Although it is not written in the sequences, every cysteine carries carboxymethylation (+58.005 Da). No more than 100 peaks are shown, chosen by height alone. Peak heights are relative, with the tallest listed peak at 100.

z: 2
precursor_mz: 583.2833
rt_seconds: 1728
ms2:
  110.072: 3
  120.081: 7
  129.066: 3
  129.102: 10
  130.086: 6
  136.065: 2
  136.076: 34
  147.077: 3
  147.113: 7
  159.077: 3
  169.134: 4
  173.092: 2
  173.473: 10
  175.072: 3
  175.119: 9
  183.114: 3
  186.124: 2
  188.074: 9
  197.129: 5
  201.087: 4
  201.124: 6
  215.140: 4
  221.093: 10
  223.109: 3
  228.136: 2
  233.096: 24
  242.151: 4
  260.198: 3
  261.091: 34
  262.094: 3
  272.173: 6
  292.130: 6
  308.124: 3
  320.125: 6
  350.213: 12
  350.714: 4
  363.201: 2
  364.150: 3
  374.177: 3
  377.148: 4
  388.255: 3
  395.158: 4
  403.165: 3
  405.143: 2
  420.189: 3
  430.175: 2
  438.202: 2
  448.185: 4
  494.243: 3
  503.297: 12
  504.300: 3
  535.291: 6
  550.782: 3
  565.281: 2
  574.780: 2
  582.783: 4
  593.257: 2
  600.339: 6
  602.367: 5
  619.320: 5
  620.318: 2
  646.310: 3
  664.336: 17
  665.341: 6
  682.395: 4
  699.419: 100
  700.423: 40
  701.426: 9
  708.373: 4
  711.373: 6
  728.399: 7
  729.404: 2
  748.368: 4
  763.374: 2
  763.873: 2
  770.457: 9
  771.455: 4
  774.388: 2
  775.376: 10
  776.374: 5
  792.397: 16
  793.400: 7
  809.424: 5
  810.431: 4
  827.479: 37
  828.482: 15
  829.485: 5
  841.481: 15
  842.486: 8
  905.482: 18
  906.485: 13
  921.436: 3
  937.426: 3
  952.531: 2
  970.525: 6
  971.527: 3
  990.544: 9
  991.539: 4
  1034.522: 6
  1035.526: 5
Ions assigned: 261.091 is b2 | 233.096 is a2 | 905.482 is y7 | 664.336 is y5 | 792.397 is y6 | 841.481 is y7-64 | 906.485 is y7 13C | 129.102 is y1-18 | 775.376 is y6-17 | 842.486 is y7-64 13C | 793.400 is y6 13C | 147.113 is y1 | 728.399 is y6-64 | 600.339 is y5-64 | 1034.522 is y8 | 130.086 is y1-17 | 535.291 is y4 | 665.341 is y5 13C | 970.525 is y8-64 | 1035.526 is y8 13C | 776.374 is y6-17 13C | 374.177 is b3 | 262.094 is b2 13C | 971.527 is y8-64 13C | 388.255 is y3 | 260.198 is y2 | 729.404 is y6-64 13C | 405.143 is internal-QEM[Oxidation] | 774.388 is y6-18 | 574.780 is prec-17(2+)
Interpretation: MEIQEM[Oxidation]QLK
Conf.: possible
Not ruled out: MELQEM[Oxidation]QLK [possible]
Measured neutral mass: 1164.552 Da

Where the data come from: Derived from Sus scrofa. Experimental condition: material: vocal fold; treatment: decellularized. The peptides come from proteins digested with trypsin. Recorded on Orbitrap Fusion.